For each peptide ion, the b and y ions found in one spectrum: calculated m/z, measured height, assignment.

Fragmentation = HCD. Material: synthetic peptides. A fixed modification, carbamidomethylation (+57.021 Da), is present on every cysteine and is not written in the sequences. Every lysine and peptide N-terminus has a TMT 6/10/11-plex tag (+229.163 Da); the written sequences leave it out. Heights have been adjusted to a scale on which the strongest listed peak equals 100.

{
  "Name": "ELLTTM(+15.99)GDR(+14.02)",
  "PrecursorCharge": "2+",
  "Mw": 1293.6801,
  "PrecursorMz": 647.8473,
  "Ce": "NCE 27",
  "ions": [[189.135, 100, "y(1)"], [304.162, 2, "y(2)"], [359.213, 31, "b(1)"], [361.183, 6, "y(3)"], [472.297, 20, "b(2)"], [508.218, 2, "y(4)"], [585.381, 29, "b(3)"], [609.266, 4, "y(5)"], [686.429, 13, "b(4)"], [710.314, 9, "y(6)"], [823.398, 8, "y(7)"], [934.512, 2, "b(6)"], [936.482, 9, "y(8)"], [991.533, 3, "b(7)"], [1106.560, 28, "b(8)"]]
}

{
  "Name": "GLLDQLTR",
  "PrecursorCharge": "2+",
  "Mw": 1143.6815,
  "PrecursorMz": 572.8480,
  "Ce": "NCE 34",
  "ions": [[175.119, 51, "y(1)"], [276.167, 4, "y(2)"], [287.192, 9, "b(1)"], [389.251, 3, "y(3)"], [400.276, 16, "b(2)"], [513.360, 16, "b(3)"], [517.309, 96, "y(4)"], [628.387, 100, "b(4)"], [632.336, 6, "y(5)"], [745.420, 7, "y(6)"], [756.445, 32, "b(5)"], [858.504, 3, "y(7)"], [869.529, 16, "b(6)"], [970.577, 10, "b(7)"]]
}

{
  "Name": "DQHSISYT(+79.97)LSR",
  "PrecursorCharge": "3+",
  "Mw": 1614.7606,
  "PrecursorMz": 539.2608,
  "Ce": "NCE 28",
  "ions": [[175.119, 11, "y(1)"], [262.151, 6, "y(2)"], [305.661, 46, "b(3)²⁺"], [345.197, 41, "b(1)"], [349.177, 100, "b(4)²⁺"], [375.235, 10, "y(3)"], [405.719, 22, "b(5)²⁺"], [449.235, 21, "b(6)²⁺"], [473.256, 17, "b(2)"], [530.767, 5, "b(7)²⁺"], [610.315, 14, "b(3)"], [697.347, 7, "b(4)"], [719.312, 4, "y(5)"], [806.344, 25, "y(6)"], [919.428, 9, "y(7)"], [1006.461, 6, "y(8)"]]
}

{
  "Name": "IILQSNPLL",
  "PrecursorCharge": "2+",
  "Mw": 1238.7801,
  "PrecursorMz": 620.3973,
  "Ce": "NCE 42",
  "ions": [[132.102, 1, "y(1)"], [245.186, 10, "y(2)"], [342.239, 13, "y(3)"], [343.254, 46, "b(1)"], [456.338, 100, "b(2)"], [569.422, 95, "b(3)"], [697.481, 45, "b(4)"], [784.513, 29, "b(5)"], [898.556, 43, "b(6)"]]
}

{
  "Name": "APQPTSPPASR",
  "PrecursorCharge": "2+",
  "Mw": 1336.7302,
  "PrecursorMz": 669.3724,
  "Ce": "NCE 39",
  "ions": [[175.119, 20, "y(1)"], [262.151, 3, "y(2)"], [264.150, 1, "y(5)²⁺"], [301.207, 100, "b(1)"], [398.260, 6, "b(2)"], [406.717, 3, "y(8)²⁺"], [430.241, 4, "y(4)"], [519.272, 3, "y(10)²⁺"], [526.319, 32, "b(3)"], [527.294, 27, "y(5)"], [614.326, 10, "y(6)"], [715.373, 5, "y(7)"], [724.419, 7, "b(5)"], [811.451, 17, "b(6)"], [812.426, 58, "y(8)"], [940.485, 3, "y(9)"], [1037.537, 80, "y(10)"], [1163.626, 4, "b(10)"]]
}

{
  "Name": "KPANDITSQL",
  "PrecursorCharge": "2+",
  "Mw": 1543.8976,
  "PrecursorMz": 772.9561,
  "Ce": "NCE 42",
  "ions": [[132.102, 2, "y(1)"], [260.160, 2, "y(2)"], [492.798, 100, "b(5)²⁺"], [549.340, 7, "b(6)²⁺"], [587.428, 19, "b(1)"], [599.863, 4, "b(7)²⁺"], [643.379, 1, "b(8)²⁺"], [984.588, 7, "b(5)"]]
}

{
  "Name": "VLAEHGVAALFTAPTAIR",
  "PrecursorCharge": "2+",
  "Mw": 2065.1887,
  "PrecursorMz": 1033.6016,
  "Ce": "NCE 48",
  "ions": [[175.119, 30, "y(1)"], [288.203, 4, "y(2)"], [329.239, 100, "b(1)"], [359.240, 6, "y(3)"], [442.323, 69, "b(2)"], [460.288, 1, "y(4)"], [513.360, 40, "b(3)"], [539.316, 8, "b(9)²⁺"], [557.341, 12, "y(5)"], [628.378, 7, "y(6)"], [642.402, 41, "b(4)"], [729.425, 3, "y(7)"], [777.425, 1, "y(15)²⁺"], [779.461, 8, "b(5)"], [836.483, 11, "b(6)"], [876.494, 3, "y(8)"], [935.551, 4, "b(7)"], [989.578, 1, "y(9)"], [1006.588, 4, "b(8)"], [1060.615, 3, "y(10)"], [1077.625, 1, "b(9)"], [1131.652, 3, "y(11)"], [1230.720, 1, "y(12)"], [1287.742, 4, "y(13)"], [1424.801, 2, "y(14)"]]
}

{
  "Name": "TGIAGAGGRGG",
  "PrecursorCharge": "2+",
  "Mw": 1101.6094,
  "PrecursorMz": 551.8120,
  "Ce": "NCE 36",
  "ions": [[133.061, 20, "y(2)"], [331.218, 45, "b(1)"], [346.183, 5, "y(4)"], [388.239, 40, "b(2)"], [403.205, 12, "y(5)"], [474.242, 10, "y(6)"], [485.785, 100, "b(9)²⁺"], [501.323, 74, "b(3)"], [514.296, 9, "b(10)²⁺"], [531.263, 35, "y(7)"], [572.361, 63, "b(4)"], [602.300, 71, "y(8)"], [629.382, 62, "b(5)"], [700.419, 54, "b(6)"], [715.385, 20, "y(9)"], [757.441, 33, "b(7)"], [772.406, 76, "y(10)"], [814.462, 32, "b(8)"]]
}

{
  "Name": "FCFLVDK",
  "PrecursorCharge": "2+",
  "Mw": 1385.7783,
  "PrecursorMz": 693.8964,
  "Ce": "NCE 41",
  "ions": [[376.276, 100, "y(1)"], [377.239, 39, "b(1)"], [491.303, 32, "y(2)"], [537.269, 53, "b(2)"], [590.371, 28, "y(3)"], [684.338, 49, "b(3)"], [703.455, 20, "y(4)"], [797.422, 48, "b(4)"], [850.524, 12, "y(5)"], [896.490, 20, "b(5)"], [1010.554, 14, "y(6)"], [1011.517, 31, "b(6)"]]
}

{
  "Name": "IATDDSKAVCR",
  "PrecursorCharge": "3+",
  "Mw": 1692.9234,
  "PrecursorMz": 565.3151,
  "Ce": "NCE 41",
  "ions": [[175.119, 68, "y(1)"], [335.150, 13, "y(2)"], [343.254, 47, "b(1)"], [414.291, 29, "b(2)"], [431.760, 3, "y(5)²⁺"], [434.218, 9, "y(3)"], [475.276, 100, "y(6)²⁺"], [505.255, 14, "y(4)"], [515.339, 12, "b(3)"], [532.790, 58, "y(7)²⁺"], [590.303, 5, "y(8)²⁺"], [595.345, 51, "b(7)²⁺"], [630.366, 44, "b(4)"], [630.864, 54, "b(8)²⁺"], [640.827, 13, "y(9)²⁺"], [676.346, 46, "y(10)²⁺"], [680.398, 13, "b(9)²⁺"], [745.393, 50, "b(5)"], [760.413, 24, "b(10)²⁺"], [832.425, 5, "b(6)"], [949.545, 7, "y(6)"], [1064.572, 4, "y(7)"], [1179.599, 7, "y(8)"], [1280.647, 4, "y(9)"], [1351.684, 9, "y(10)"]]
}